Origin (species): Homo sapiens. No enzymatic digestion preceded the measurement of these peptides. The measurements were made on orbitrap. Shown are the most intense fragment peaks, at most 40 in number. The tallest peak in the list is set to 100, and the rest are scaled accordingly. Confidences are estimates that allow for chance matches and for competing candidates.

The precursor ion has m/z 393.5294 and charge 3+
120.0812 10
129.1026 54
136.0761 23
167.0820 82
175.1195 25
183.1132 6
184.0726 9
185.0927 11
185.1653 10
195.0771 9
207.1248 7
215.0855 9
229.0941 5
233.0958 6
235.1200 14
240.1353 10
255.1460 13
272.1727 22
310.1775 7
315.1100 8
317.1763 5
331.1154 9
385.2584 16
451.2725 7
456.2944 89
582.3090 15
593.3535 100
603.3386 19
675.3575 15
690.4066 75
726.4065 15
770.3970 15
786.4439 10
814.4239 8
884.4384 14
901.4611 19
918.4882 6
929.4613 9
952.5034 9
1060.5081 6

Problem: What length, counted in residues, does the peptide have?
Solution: The peptide is 10 residues long.

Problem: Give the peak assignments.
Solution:
| m/z | ion |
|---|---|
| 175.1195 | y1 |
| 207.1248 | internal-PH-CO |
| 229.0941 | internal-NN |
| 233.0958 | a2 |
| 235.1200 | internal-PH |
| 255.1460 | y2-NH3 |
| 272.1727 | y2 |
| 385.2584 | y3 |
| 456.2944 | y4 |
| 593.3535 | y5 |
| 690.4066 | y6 |
| 901.4611 | y8-NH3 |
| 918.4882 | y8 |

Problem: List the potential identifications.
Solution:
1) EMNNPHAIPR [99%]

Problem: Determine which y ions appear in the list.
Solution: y1, y2, y3, y4, y5, y6 and y8.

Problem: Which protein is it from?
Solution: Protein numb homolog (NUMB, P49757), residues 254 to 263.

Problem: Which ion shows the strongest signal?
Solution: The identity of the m/z 593.3535 peak is y5: the last 5 residues (HAIPR), charge 1+.